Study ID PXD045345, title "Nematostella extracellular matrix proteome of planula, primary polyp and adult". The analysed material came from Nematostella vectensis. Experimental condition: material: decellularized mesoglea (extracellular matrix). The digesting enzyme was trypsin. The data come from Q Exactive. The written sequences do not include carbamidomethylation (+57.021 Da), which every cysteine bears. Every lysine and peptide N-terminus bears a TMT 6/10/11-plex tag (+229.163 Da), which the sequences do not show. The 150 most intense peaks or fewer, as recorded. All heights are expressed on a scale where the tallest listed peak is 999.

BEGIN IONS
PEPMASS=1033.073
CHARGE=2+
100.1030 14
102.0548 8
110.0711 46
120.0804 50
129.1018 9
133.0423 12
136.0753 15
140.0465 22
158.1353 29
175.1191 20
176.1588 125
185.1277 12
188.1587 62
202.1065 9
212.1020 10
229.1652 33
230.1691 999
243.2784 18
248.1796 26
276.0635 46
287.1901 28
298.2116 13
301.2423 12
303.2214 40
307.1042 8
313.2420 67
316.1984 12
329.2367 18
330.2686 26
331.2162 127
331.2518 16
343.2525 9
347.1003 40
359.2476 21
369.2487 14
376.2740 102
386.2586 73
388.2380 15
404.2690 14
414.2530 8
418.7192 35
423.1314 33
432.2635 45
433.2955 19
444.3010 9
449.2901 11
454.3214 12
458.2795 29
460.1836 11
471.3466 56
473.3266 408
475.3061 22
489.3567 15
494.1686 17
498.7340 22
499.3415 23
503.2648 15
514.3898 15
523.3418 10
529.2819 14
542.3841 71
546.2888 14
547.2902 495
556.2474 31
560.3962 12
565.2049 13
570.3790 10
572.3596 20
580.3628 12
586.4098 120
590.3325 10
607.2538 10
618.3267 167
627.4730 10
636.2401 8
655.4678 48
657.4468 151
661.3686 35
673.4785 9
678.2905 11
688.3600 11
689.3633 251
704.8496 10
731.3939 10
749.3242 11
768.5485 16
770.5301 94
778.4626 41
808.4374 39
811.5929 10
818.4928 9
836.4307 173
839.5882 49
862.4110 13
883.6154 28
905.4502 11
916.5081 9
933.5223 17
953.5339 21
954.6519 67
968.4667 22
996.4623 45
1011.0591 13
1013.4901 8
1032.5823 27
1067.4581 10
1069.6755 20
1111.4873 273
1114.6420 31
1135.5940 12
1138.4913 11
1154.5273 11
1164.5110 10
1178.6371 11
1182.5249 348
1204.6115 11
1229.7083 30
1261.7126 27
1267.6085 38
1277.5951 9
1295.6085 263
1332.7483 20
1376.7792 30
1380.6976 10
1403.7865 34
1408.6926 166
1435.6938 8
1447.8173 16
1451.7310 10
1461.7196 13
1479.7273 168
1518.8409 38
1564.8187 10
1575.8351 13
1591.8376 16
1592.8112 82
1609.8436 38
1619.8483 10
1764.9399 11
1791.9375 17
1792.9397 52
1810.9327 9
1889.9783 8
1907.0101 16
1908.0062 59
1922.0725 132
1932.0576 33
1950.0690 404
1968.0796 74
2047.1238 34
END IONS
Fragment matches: 473.3266 y2; 586.4098 y3; 657.4468 y4; 770.5301 y5; 883.6154 y6; 954.6519 y7; 1069.6755 y8; 1229.7083 y9; 1376.7792 y10; 1447.8173 y11; 1518.8409 y12; 331.2162 b1; 432.2635 b2; 547.2902 b3; 618.3267 b4; 689.3633 b5; 836.4307 b6; 996.4623 b7; 1111.4873 b8; 1182.5249 b9; 1295.6085 b10; 1408.6926 b11; 1479.7273 b12; 1592.8112 b13; 1950.0690 b14; 808.4374 y13-18^2+; 414.2530 b2-18; 529.2819 b3-18; 1164.5110 b9-18; 1277.5951 b10-18; 1461.7196 b12-18; 1932.0576 b14-18; 303.2214 a1; 404.2690 a2; 590.3325 a4; 661.3686 a5; 968.4667 a7; 1154.5273 a9; 1267.6085 a10; 1380.6976 a11; 1451.7310 a12; 1564.8187 a13; 1922.0725 a14; 185.1277 internal AI; 276.0635 internal CD; 298.2116 internal AIL; 347.1003 internal CDA; 369.2487 internal AILA; 423.1314 internal FCD; 460.1836 internal CDAI; 471.3466 internal IK; 494.1686 internal AFCD; 542.3841 internal AIK; 655.4678 internal LAIK; 120.0804 F immonium; 133.0423 C(cam) immonium; 230.1691 intact tag
First choice: TTDAAFCDAILAIKP
Probability correct: 99%
Not ruled out: nothing close
Share of listed intensity explained: 74%
Backbone bonds with an ion: 14 of 14
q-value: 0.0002
Protein: Acetylserotonin O-methyltransferase (NEMVEDRAFT_v1g179511, A7RLU9)
Residues: 341-355
Organism: Nematostella vectensis
Order not fixed by the main ion series: none